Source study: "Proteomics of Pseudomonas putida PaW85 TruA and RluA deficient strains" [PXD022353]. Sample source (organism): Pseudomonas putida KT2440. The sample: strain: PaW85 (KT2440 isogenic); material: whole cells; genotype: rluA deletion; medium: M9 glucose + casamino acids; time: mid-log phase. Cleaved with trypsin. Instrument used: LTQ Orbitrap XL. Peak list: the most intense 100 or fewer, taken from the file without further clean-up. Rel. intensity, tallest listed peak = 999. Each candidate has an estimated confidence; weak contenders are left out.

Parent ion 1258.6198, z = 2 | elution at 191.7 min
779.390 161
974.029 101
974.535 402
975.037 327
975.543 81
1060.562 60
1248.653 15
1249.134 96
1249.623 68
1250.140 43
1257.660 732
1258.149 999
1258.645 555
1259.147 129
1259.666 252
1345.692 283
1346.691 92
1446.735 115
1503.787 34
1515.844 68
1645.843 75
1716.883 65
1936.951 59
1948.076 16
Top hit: MYTAIGYAAQTPTSPLAPMTFQR [90%]
PTMs: none
Elemental formula: C113H174N28O33S2
Precursor mass error: +0.4 ppm
From protein: Coniferyl alcohol dehydrogenase (calA, Q88K65)
Location: 1-23
Order not shown by the fragments: M1-I5, G6-Y7, A9-Q10, T13-S14, P15-A17, P18-R23
What each peak is: y6 779.390 | y9 1060.562 | y11 1248.653 | y12 1345.692 | y12 isotope 1346.691 | y13 1446.735 | y15 1645.843 | y16 1716.883 | y18 1936.951